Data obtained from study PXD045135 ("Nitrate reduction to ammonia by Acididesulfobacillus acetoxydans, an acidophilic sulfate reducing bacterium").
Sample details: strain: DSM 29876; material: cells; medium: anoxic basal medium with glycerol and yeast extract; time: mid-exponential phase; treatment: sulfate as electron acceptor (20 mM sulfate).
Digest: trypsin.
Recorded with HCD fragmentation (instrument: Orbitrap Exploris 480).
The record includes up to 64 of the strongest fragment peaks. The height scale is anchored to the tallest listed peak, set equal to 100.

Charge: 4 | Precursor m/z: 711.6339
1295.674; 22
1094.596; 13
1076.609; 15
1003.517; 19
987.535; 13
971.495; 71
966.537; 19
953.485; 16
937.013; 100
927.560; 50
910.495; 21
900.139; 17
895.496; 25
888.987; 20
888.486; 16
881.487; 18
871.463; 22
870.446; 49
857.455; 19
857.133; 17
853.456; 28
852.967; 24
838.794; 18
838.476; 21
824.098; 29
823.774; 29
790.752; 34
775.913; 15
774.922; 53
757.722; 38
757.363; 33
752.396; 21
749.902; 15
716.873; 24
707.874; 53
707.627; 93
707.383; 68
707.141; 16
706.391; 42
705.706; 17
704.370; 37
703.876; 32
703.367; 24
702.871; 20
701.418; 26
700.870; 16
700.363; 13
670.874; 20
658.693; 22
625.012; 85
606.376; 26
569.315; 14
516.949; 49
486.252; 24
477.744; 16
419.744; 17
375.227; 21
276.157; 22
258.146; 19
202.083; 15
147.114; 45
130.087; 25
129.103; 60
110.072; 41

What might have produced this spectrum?
1) NSENRVGITPAGVHAFVQAGHQVVVEK, probability 99%

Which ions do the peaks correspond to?
147.114: y(1) +K
276.157: y(2) +E
375.227: y(3) +V
701.418: y(6) +QVV
838.476: y(7) +H
419.744: y(7)^2
895.496: y(8) +G
966.537: y(9) +A
1094.596: y(10) +Q
670.874: y(12)^2 +FV
706.391: y(13)^2 +A
774.922: y(14)^2 +H
516.949: y(14)^3
852.967: y(16)^2 +GV
888.486: y(17)^2 +A
937.013: y(18)^2 +P
625.012: y(18)^3
987.535: y(19)^2 +T
658.693: y(19)^3
881.487: y(25)^3
910.495: y(26)^3 +S
202.083: b(2) +NS
757.363: b(7)
870.446: b(8) +I
971.495: b(9) +T
486.252: b(9)^2
1295.674: b(13)
716.873: b(14)^2 +H
752.396: b(15)^2 +A
1003.517: b(20)^2
757.722: b(22)^3 +HQ
790.752: b(23)^3 +V
823.774: b(24)^3 +V
129.103: y(1)-18
130.087: y(1)-17
258.146: y(2)-18
953.485: b(9)-18
477.744: b(9)-17^2
707.874: b(14)-18^2
707.383: p-17^4
110.072: imm H
707.627: p-17^4+i
888.987: y(17)^2+i